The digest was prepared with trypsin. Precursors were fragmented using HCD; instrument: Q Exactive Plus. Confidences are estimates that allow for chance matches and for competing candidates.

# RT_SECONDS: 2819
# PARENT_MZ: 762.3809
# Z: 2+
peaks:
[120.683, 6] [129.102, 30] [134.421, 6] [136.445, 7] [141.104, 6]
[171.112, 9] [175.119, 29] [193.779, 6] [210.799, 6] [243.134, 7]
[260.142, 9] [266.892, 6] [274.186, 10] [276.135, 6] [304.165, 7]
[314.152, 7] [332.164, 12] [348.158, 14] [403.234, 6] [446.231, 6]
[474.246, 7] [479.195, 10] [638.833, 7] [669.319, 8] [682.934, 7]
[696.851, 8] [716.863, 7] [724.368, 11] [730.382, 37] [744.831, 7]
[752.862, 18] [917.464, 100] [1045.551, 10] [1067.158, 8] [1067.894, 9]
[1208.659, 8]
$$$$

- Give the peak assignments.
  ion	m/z
y1+ +R	175.119
y2+ +V	274.186
y3+ +E	403.234
y8+	917.464
y9+ +K	1045.551
y12++ +SLM[Oxidation]	696.851
b3+ +MSL	332.164
b4+ +M[Oxidation]	479.195
b3-H2O+	314.152
a3+	304.165
precursor-CH4SO++	730.382
int M[Oxidation]K	276.135
int SLM[Oxidation]	348.158

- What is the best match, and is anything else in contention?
  MSLM[Oxidation]KPTTNTEVR
Posterior probability: 95%